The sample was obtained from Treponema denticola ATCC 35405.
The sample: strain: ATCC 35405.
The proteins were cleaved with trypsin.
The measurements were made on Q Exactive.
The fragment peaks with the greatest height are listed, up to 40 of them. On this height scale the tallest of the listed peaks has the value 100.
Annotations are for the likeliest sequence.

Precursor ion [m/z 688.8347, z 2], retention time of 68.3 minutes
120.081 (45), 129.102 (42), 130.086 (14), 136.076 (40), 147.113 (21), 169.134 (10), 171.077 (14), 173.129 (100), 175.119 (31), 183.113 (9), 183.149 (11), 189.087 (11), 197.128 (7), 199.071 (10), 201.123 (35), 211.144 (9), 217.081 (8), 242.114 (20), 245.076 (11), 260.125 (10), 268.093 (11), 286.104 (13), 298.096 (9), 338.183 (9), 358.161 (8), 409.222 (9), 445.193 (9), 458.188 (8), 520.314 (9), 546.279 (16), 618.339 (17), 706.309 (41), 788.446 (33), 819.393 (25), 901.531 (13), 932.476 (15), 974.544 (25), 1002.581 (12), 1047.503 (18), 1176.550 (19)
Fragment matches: {"Y immonium": 136.076, "a2": 173.129, "y1": 175.119, "b2-H2O": 183.113, "b2": 201.123, "internal ED-CO": 217.081, "internal ED": 245.076, "internal C(cam)H": 298.096, "y2": 338.183, "internal LED": 358.161, "y3": 409.222, "b4": 445.193, "y4": 546.279, "y5": 706.309, "y6": 819.393, "y7": 932.476, "y8": 1047.503, "y9": 1176.550}
Best hit: SLEDLIC(cam)HAYR (almost certain, 99%)
Calculated mass: 1375.6554 Da
Precursor error: -0.4 ppm
Bond coverage: 9 of 10
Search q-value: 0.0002
Organism: Treponema denticola
Neutral mass: 1375.655 Da
Order not shown by the fragments: S1-L2